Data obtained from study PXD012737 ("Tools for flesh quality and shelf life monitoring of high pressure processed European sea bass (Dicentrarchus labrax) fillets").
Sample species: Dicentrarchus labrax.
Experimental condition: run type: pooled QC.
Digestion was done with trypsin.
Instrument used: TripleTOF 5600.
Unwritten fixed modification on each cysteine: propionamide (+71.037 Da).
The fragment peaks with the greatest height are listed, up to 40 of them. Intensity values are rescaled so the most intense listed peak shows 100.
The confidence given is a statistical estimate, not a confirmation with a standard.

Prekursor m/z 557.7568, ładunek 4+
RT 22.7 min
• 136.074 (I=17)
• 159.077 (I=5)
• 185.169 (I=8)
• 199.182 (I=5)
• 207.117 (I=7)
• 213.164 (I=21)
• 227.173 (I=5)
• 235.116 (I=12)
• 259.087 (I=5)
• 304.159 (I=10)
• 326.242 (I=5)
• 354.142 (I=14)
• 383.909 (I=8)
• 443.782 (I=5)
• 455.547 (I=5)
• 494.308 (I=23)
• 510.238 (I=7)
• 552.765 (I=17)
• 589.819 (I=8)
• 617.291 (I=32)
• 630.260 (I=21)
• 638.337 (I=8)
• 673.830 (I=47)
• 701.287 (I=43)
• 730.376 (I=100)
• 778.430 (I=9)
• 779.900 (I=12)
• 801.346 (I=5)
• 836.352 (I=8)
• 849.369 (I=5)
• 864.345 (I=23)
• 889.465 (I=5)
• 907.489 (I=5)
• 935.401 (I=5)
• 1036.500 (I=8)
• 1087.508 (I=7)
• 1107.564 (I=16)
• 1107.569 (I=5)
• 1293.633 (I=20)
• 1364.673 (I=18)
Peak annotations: 136.074 -> immonium Y | 354.142 -> b3 | 494.308 -> y4 | 630.260 -> b5 | 673.830 -> y12-H2O++ | 701.287 -> b6 | 778.430 -> y6 | 864.345 -> b7 | 889.465 -> y7-H2O | 907.489 -> y7 | 935.401 -> b8 | 1107.564 -> y9 | 1293.633 -> y11 | 1364.673 -> y12
Hits:
  SEHFEAYADAAEEFHPHIK [99%]
PTMs: none | Elemental formula: C101H138N26O32 | Calculated monoisotopic mass: 2226.9970 Da | Precursor mass error: +0.5 ppm | Explained intensity: 45% | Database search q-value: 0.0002 | Protein: Calsequestrin (casq1a, A0A8C4I898) | Protein positions: 190-208 | Measured neutral mass: 2226.998 Da